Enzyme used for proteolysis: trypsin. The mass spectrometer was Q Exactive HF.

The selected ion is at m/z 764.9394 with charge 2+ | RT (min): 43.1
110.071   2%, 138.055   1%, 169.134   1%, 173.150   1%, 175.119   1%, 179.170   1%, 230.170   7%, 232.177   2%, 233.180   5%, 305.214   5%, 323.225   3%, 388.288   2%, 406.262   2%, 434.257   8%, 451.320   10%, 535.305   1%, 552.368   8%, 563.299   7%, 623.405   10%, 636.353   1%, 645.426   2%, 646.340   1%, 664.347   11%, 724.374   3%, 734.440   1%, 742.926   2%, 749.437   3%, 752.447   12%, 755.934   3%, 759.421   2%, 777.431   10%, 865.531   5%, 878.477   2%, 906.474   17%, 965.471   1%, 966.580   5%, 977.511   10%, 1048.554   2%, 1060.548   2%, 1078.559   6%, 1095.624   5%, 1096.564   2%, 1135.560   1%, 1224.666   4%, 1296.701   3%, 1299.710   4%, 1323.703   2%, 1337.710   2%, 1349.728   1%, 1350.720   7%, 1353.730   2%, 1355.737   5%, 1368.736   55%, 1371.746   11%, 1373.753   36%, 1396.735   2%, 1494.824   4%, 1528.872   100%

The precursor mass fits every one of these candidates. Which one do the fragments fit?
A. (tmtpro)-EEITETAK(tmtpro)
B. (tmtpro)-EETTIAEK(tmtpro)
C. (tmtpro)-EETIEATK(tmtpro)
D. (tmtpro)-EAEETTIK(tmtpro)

Pick C, (tmtpro)-EETIEATK(tmtpro).

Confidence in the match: confident, 99%
Peak labels:
305.214: whole tag
406.262: a1
434.257: b1
451.320: y1
535.305: a2
552.368: y2
563.299: b2
623.405: y3
636.353: a3
646.340: b3-H2O
664.347: b3
734.440: y4-H2O
749.437: a4
752.447: y4
755.934: parent-H2O^2
759.421: b4-H2O
777.431: b4
865.531: y5
878.477: a5
906.474: b5
966.580: y6
977.511: b6
1060.548: b7-H2O
1078.559: b7
1095.624: y7
1528.872: parent